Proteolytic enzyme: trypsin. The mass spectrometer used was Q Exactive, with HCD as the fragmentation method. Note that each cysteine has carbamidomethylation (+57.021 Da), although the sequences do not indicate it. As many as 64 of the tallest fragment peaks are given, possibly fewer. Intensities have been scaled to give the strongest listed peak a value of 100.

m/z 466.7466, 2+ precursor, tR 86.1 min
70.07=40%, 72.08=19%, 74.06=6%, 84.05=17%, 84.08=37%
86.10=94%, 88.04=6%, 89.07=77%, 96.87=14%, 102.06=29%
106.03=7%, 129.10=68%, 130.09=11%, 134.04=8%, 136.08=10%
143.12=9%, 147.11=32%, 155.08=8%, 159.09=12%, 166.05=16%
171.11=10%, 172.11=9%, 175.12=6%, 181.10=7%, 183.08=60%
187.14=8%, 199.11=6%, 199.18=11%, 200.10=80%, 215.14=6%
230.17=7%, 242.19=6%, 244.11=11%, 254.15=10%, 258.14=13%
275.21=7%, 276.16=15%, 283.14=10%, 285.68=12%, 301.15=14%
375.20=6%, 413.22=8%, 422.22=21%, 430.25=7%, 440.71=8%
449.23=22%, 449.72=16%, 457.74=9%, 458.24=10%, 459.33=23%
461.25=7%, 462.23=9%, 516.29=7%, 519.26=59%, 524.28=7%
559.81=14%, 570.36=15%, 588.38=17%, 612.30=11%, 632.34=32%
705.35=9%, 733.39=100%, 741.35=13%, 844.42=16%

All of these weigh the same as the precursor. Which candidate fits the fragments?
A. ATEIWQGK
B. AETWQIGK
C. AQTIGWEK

C, namely AQTIGWEK. Matched b and y fragment ions: 1 for A, 1 for B and 8 for C.

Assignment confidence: near certain, 99%
Ions assigned:
ion	m/z
imm(T)	74.06
imm(E-18)	84.05
imm(K-17)	84.08
imm(L/I)	86.10
imm(E)	102.06
y1-18	129.10
y1-17	130.09
int IG-28	143.12
y1	147.11
imm(W)	159.09
int IG	171.11
a2	172.11
b2-17	183.08
int TI-28	187.14
b2	200.10
int TI	215.14
int GW	244.11
y2-18	258.14
y2	276.16
b3-18	283.14
b3	301.15
y7-18(2+)	422.22
precursor-18(2+)	457.74
int TIGW	458.24
y3	462.23
y4	519.26
y5	632.34
y6	733.39
y7-17	844.42